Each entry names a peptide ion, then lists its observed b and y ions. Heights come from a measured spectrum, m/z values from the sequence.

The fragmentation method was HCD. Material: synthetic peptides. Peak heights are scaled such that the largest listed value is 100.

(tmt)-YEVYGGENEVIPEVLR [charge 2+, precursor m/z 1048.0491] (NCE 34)
(175.1190 36) [y1] (288.2030 8) [y2] (387.2714 27) [y3] (393.2336 38) [b1] (516.3140 2) [y4] (522.2761 100) [b2] (613.3668 69) [y5] (621.3445 64) [b3] (726.4509 15) [y6] (784.4079 33) [b4]
(825.5193 16) [y7] (841.4293 13) [b5] (898.4508 7) [b6] (954.5618 5) [y8] (1027.4934 15) [b7] (1068.6047 13) [y9] (1141.5364 5) [b8] (1197.6473 4) [y10] (1254.6688 8) [y11] (1270.5789 15) [b9]
(1311.6903 21) [y12] (1369.6473 14) [b10] (1474.7537 17) [y13] (1482.7314 11) [b11] (1573.8220 7) [y14] (1702.8646 3) [y15]

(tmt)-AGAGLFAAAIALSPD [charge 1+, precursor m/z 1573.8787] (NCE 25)
(429.2659 4) [b3] (486.2874 3) [b4] (599.3714 6) [b5] (746.4398 11) [b6] (817.4769 19) [b7] (888.5141 28) [b8] (959.5512 43) [b9] (1072.6353 63) [b10] (1143.6724 48) [b11] (1256.7565 70) [b12]
(1343.7885 100) [b13]

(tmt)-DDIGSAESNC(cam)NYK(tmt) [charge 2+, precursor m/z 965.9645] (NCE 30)
(345.1971 31) [b1] (376.2757 36) [y1] (460.2241 100) [b2] (539.3391 17) [y2] (573.3082 28) [b3] (630.3297 14) [b4] (653.3820 11) [y3] (717.3616 15) [b5] (788.3987 12) [b6] (813.4127 11) [y4]
(917.4413 24) [b7] (927.4556 10) [y5] (1004.4734 6) [b8] (1014.4876 21) [y6] (1118.5164 6) [b9] (1143.5302 11) [y7] (1214.5673 8) [y8] (1278.5470 3) [b10] (1301.5994 7) [y9] (1358.6208 18) [y10]
(1392.5898 6) [b11] (1471.7048 15) [y11] (1555.6532 5) [b12] (1586.7318 6) [y12]

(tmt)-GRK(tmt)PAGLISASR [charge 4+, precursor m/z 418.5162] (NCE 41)
(175.1190 89) [y1] (222.1500 14) [b2 2+] (262.1510 11) [y2] (267.1557 1) [y5 2+] (287.1917 4) [b1] (323.5517 3) [b5 3+] (333.1881 15) [y3] (342.5589 20) [b6 3+] (380.2535 11) [b7 3+] (400.7790 2) [b3 2+]
(417.9482 10) [b8 3+] (420.2201 100) [y4] (443.2928 11) [b2] (446.9589 5) [b9 3+] (484.8239 3) [b5 2+] (499.6486 3) [b11 3+] (513.3347 25) [b6 2+] (533.3042 37) [y5] (569.8767 21) [b7 2+] (614.8824 3) [y10 2+]
(626.4187 8) [b8 2+] (646.3882 5) [y6] (703.4097 19) [y7] (774.4468 10) [y8] (871.4996 21) [y9] (1025.6620 2) [b6]

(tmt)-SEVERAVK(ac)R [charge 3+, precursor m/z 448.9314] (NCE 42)
(175.1190 70) [y1] (317.2022 19) [b1] (336.2192 18) [y5 2+] (345.2245 26) [y2] (400.7405 4) [y6 2+] (415.7321 33) [b5 2+] (444.2929 28) [y3] (446.2448 100) [b2] (450.2747 17) [y7 2+] (451.2507 16) [b6 2+]
(500.7849 16) [b7 2+] (514.7960 7) [y8 2+] (515.3300 51) [y4] (545.3132 41) [b3] (674.3558 19) [b4]

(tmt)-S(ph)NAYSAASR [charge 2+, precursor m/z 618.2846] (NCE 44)
(175.1190 100) [y1] (262.1510 17) [y2] (333.1881 15) [y3] (397.1686 11) [b1] (404.2252 19) [y4] (491.2572 31) [y5] (511.2115 9) [b2] (582.2486 27) [b3] (654.3206 30) [y6] (725.3577 22) [y7]
(745.3120 9) [b4] (839.4006 30) [y8] (903.3811 3) [b6]

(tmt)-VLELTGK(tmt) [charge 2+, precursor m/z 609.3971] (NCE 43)
(329.2386 100) [b1] (376.2757 24) [y1] (433.2972 49) [y2] (442.3227 43) [b2] (534.3448 50) [y3] (571.3653 82) [b3] (647.4290 31) [y4] (684.4493 23) [b4] (776.4716 22) [y5] (785.4970 10) [b5]
(842.5185 4) [b6] (889.5556 32) [y6]

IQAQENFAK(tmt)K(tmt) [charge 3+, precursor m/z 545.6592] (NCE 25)
(242.1499 23) [b2] (313.1870 6) [b3] (367.2704 3) [y2 2+] (376.2757 9) [y1] (402.7890 7) [y3 2+] (441.2456 2) [b4] (476.3232 4) [y4 2+] (533.3447 12) [y5 2+] (597.8660 17) [y6 2+] (661.8953 20) [y7 2+]
(697.4138 100) [y8 2+] (761.4431 4) [y9 2+]

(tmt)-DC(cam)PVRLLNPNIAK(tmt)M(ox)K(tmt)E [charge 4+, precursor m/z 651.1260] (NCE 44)
(148.0604 7) [y1] (253.1628 5) [y2 2+] (345.1971 100) [b1] (429.2287 29) [b5 2+] (485.7707 6) [b6 2+] (505.2278 88) [b2] (505.3183 27) [y2] (542.3127 10) [b7 2+] (597.3701 3) [y6 2+] (599.3342 39) [b8 2+]
(602.2806 5) [b3] (647.8606 14) [b9 2+] (650.7168 8) [b13 3+] (701.3490 18) [b4] (704.8821 53) [b10 2+] (761.4241 13) [b11 2+] (796.9426 9) [b12 2+] (857.4501 5) [b5] (1197.6611 5) [b8] (1408.7568 4) [b10]

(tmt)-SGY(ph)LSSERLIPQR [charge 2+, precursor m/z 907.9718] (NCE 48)
(175.1190 100) [y1] (303.1775 9) [y2] (317.2022 39) [b1] (374.2237 46) [b2] (391.7534 2) [y6 2+] (400.2303 78) [y3] (595.2762 6) [b8 2+] (617.2534 26) [b3] (626.3984 17) [y5] (730.3374 11) [b4]
(782.4995 1) [y6] (817.3694 5) [b5] (904.4015 1) [b6] (1033.4441 4) [b7]

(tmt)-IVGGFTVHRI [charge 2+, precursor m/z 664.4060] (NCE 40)
(288.2030 16) [y2] (343.2543 100) [b1] (425.2619 17) [y3] (442.3227 38) [b2] (499.3441 14) [b3] (520.8082 7) [b8 2+] (524.3303 7) [y4] (556.3656 20) [b4] (598.8587 13) [b9 2+] (703.4340 33) [b5]
(772.4464 5) [y6] (804.4817 73) [b6] (829.4679 8) [y7] (886.4894 37) [y8] (903.5501 42) [b7] (985.5578 63) [y9] (1040.6090 13) [b8]

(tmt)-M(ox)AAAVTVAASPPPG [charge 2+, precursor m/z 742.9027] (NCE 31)
(173.0921 14) [y2] (270.1448 41) [y3] (367.1976 100) [y4] (454.2296 3) [y5] (519.2798 2) [b3] (590.3170 6) [b4] (689.3854 13) [b5] (790.4330 10) [b6] (889.5015 8) [b7] (960.5386 9) [b8]
(1031.5757 13) [b9] (1118.6077 21) [b10]

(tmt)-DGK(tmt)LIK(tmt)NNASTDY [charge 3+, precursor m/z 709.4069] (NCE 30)
(182.0812 27) [y1] (297.1081 33) [y2] (345.1971 100) [b1] (380.2419 20) [b3 2+] (398.1558 7) [y3] (436.7839 40) [b4 2+] (493.3260 40) [b5 2+] (671.9549 20) [b6 2+] (728.9764 13) [b7 2+] (785.9978 13) [b8 2+]
(821.5164 13) [b9 2+] (865.0324 13) [b10 2+] (891.5117 40) [y12 2+] (973.0697 7) [b12 2+] (1141.5687 7) [y8]

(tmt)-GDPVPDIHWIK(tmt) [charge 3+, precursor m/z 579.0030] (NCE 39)
(287.1917 5) [b1] (376.2757 69) [y1] (402.2186 90) [b2] (406.7527 11) [y4 2+] (489.3598 77) [y2] (499.2714 22) [b3] (530.7849 5) [b8 2+] (569.3345 4) [y7 2+] (598.3398 54) [b4] (675.4391 84) [y3]
(810.4195 100) [b6] (812.4980 9) [y4] (923.5035 24) [b7] (1060.5625 1) [b8] (1137.6617 3) [y7]